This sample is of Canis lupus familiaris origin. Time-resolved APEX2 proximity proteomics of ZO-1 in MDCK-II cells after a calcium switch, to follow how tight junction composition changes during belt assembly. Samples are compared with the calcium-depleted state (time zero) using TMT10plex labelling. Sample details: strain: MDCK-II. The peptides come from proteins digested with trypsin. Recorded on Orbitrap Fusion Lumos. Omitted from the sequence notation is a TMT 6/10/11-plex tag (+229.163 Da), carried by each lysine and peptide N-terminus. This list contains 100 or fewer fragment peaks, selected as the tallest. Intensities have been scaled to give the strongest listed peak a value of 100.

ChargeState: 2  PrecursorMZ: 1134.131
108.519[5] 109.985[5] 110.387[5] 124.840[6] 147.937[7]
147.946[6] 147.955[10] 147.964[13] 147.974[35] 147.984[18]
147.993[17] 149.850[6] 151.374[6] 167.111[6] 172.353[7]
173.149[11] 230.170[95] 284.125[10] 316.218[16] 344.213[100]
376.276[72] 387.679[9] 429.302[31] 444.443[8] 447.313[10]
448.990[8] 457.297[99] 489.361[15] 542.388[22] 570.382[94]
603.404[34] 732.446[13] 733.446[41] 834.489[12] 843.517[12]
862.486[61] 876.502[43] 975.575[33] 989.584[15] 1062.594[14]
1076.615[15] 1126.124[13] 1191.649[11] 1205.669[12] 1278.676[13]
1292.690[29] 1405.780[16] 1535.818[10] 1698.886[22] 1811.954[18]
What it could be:
- NLLYELSESIGSENLK (prob. 0.99)
Modified residues: only the fixed ones | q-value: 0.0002 | Precursor neutral mass: 2266.247 Da | Residues the ladder does not order: G11-S12
Explained peaks:
344.213: b(1)
457.297: b(2)
230.170: cleaved tag
570.382: b(3)
376.276: y(1)
862.486: b(5)
876.502: y(6)
733.446: b(4)
603.404: y(3)
975.575: b(6)
429.302: a(2)
1292.690: y(10)
542.388: a(3)
1405.780: y(11)
316.218: a(1)
1076.615: y(8)
989.584: y(7)
489.361: y(2)
732.446: y(4)
1278.676: b(9)
1205.669: y(9)
834.489: a(5)
1191.649: b(8)
1535.818: b(12)